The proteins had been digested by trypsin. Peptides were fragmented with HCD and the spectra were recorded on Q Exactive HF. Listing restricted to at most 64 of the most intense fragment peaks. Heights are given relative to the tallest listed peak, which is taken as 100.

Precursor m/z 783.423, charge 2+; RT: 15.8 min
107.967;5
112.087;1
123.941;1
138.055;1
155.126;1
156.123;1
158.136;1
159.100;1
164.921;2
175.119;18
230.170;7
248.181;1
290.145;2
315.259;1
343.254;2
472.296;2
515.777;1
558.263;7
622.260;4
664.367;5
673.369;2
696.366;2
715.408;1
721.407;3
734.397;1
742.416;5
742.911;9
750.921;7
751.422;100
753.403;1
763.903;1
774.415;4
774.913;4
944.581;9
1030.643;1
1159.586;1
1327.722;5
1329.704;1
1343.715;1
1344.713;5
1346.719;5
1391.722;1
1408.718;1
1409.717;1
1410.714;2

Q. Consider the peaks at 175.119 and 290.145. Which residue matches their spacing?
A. The spacing of 115.026 matches aspartate (D), whose residue mass is 115.027.

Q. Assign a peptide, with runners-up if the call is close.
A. [TMT6plex]-LEK[TMT6plex]DNAM[Oxidation]DR
Estimated confidence: very strong, 98%

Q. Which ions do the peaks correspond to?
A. 112.087 is imm. R-17; 175.119 is y1; 230.170 is whole tag; 290.145 is y2; 315.259 is a1; 343.254 is b1; 472.296 is b2; 558.263 is y5-64; 622.260 is y5; 696.366 is b8^2; 751.422 is p-64^2; 774.415 is p-18^2; 774.913 is p-17^2; 944.581 is b4; 1159.586 is y8-64; 1327.722 is b8-64; 1391.722 is b8

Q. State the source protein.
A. Tropomyosin (A4URH3), residues 13 to 21.

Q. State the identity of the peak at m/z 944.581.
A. Ion b4 is the peak at m/z 944.581: the first 4 residues (LEKD), charge 1+.

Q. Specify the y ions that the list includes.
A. y1, y2 and y5.

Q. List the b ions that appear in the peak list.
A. b1, b2, b4 and b8.